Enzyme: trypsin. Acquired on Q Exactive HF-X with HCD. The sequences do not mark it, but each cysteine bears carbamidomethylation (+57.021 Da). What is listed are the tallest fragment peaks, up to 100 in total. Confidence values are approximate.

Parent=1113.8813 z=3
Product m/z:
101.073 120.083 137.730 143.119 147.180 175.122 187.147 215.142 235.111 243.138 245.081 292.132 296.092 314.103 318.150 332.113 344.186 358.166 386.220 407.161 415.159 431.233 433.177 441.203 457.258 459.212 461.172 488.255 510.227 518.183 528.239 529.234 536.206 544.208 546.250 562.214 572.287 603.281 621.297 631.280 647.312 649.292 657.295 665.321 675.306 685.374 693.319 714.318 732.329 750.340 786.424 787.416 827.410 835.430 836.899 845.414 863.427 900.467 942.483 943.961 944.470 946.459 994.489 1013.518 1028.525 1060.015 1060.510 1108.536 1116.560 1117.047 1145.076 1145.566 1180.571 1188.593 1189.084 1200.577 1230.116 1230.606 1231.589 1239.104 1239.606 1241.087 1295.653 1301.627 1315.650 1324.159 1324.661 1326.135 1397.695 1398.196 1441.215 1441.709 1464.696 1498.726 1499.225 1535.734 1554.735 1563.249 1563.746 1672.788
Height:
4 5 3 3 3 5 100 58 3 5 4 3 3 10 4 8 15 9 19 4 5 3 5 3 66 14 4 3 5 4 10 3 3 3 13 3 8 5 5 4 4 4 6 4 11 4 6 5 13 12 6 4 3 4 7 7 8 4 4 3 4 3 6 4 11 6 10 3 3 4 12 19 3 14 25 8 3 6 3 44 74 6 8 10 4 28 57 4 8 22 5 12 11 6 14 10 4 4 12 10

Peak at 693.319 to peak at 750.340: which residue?
Between the peaks lies a gap of 57.021, matching glycine (G), for which the residue mass is 57.021.

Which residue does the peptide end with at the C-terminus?
R, arginine.

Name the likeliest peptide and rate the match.
1) TLEDSFGITSGLMTTIHAYTGDQNTLDAPNR (0.99)

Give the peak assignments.
a2 (187.15), y23^2 13C (1239.61), y4 (457.26), b2 (215.14), y25^2 13C (1324.66), y23^2 (1239.10), y25^2 (1324.16), y22^2 13C (1189.08), y26^2 13C (1398.20), y3 (386.22), b3 (344.19), y28^2 13C (1499.23), y22^2 (1188.59), b4 (459.21), b5 (546.25), b7-H2O (732.33), y27^2 13C (1441.71), y29^2 13C (1563.75), b7 (750.34), y21^2 (1145.08), y9 (1028.53), b6-H2O (675.31), y13 (1464.70), y14 (1535.73), b5-H2O (528.24), y12 (1301.63), y15 (1672.79), y19^2 13C (1060.51), int. EDS-H2O (314.10), int. LED (358.17), y24^2 (1295.65), y5 (572.29), y26^2 (1397.70), b8 (863.43), int. EDS (332.11), y11 (1200.58), y15^2 (836.90), b8-H2O (845.41), y19^2 (1060.02), y18^2 (994.49), y28^2 (1498.73), b6 (693.32), y23-NH3^2 (1230.61), y7 (786.42), F immonium (120.08), y27^2 (1441.22), int. LE (243.14), y1 (175.12), y29^2 (1563.25), y25-NH3^2 (1315.65), int. DSFG (407.16), int. ED (245.08), Q immonium (101.07), y8 (900.47), y6 (685.37), a6 (665.32), y17^2 13C (944.47), a8 (835.43), int. SFG (292.13), b4-H2O (441.20), y17^2 (943.96), int. SF (235.11), b9-H2O (946.46), y20^2 (1116.56), b11 (1108.54)

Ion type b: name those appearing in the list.
b2, b3, b4, b5, b6, b7, b8 and b11.

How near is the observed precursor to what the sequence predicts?
Theoretical m/z 1113.8648; mass error +14.8 ppm.